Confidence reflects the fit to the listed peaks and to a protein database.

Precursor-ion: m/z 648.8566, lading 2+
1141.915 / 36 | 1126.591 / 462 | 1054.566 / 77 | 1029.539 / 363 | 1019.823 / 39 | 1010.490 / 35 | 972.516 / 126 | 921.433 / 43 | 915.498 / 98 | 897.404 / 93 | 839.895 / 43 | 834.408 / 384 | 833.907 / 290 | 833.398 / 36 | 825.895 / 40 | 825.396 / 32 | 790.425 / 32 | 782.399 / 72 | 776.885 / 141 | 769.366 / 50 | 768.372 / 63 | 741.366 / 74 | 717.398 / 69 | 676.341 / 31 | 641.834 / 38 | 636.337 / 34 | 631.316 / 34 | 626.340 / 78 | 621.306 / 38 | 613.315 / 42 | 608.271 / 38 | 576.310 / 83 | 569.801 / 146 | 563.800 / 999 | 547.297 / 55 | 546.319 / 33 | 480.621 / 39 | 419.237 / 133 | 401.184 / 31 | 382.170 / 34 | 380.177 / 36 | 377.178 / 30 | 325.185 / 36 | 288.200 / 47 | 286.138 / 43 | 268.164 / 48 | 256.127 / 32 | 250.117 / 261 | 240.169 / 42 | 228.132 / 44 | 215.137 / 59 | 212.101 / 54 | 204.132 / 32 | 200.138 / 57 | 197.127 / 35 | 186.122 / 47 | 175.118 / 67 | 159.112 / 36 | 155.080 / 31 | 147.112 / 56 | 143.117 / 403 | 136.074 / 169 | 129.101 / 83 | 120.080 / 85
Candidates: {"(cam)-LPGGPTGLQPFR": "85%"}
Modified residues: carbamidomethylation on the N-terminus; Precursor error: +0.0 ppm; Explained intensity: 48%; Cleavages seen: 8 of 11; Protein match: Kelch repeat and BTB domain-containing protein 11 (KBTBD11, O94819); Residues: 543-554; Taxon: Homo sapiens; Measured neutral mass: 1295.699 Da; Residues whose order the peaks leave open: P5-T6, G7-L8, P10-F11
Peak identities: 563.800 y_11(2+), 1126.591 y_11, 143.117 a_1, 1029.539 y_10, 419.237 y_3, 972.516 y_9, 915.498 y_8, 120.080 immonium F, 717.398 y_6, 175.118 y_1, 547.297 y_4, 212.101 int(PGG), 268.164 b_2, 240.169 a_2, 325.185 b_3, 256.127 int(GPT), 155.080 int(PG)

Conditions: The sample was sourced from Homo sapiens. Exploratory study of the proteome of neuromelanin granules and the surrounding substantia nigra tissue, isolated by laser microdissection from post-mortem brains of dementia with Lewy bodies cases and healthy controls. Global label-free data-dependent proteomics was validated by targeted parallel reaction monitoring. Digested with trypsin. Tandem mass spectra were obtained on Orbitrap Fusion Lumos by means of HCD fragmentation.